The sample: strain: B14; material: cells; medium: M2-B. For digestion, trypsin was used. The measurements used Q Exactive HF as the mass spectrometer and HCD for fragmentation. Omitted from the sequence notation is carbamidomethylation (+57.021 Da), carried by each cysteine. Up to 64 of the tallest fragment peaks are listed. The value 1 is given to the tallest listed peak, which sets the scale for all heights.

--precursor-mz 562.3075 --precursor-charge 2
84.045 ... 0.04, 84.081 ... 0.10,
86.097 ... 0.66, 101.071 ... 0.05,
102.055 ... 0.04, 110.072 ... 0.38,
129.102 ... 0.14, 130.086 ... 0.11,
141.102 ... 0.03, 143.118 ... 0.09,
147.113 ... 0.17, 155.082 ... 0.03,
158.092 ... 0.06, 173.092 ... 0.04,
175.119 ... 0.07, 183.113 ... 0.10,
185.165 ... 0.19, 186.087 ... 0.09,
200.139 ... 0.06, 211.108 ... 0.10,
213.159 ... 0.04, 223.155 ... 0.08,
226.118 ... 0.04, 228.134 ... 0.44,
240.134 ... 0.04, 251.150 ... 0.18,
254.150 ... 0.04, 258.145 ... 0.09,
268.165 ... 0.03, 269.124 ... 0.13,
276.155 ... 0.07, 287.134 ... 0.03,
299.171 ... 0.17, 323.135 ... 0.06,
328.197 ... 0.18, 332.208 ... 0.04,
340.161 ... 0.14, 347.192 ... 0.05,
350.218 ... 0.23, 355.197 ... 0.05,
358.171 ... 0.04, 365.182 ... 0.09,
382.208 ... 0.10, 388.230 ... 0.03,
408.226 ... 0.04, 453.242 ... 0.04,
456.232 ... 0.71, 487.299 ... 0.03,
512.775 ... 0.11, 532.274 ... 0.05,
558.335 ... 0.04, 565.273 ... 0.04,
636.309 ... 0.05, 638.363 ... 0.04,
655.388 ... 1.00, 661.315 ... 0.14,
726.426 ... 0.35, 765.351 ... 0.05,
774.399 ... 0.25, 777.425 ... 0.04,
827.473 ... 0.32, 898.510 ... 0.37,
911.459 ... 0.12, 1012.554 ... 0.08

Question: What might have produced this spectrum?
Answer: VLHLENAAEK (0.99)

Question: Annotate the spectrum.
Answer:
84.045 → Imm-E-18
84.081 → Imm-K-17
86.097 → Imm-L/I
102.055 → Imm-E
110.072 → Imm-H
129.102 → y(1)-18
130.086 → y(1)-17
147.113 → y(1)
185.165 → a(2)
213.159 → b(2)
258.145 → y(2)-18
276.155 → y(2)
332.208 → b(3)-18
347.192 → y(3)
350.218 → b(3)
456.232 → y(8)(2+)
512.775 → y(9)(2+)
532.274 → y(5)
661.315 → y(6)
774.399 → y(7)
777.425 → b(7)
911.459 → y(8)

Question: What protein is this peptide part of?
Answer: Type IV secretion system putative lipoprotein virB7 (PBR_0329, D8DXY0), residues 321 to 330.

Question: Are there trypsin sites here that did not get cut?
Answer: Missed sites: 0.

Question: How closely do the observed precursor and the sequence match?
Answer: Theoretical m/z 562.3089; mass error -2.6 ppm.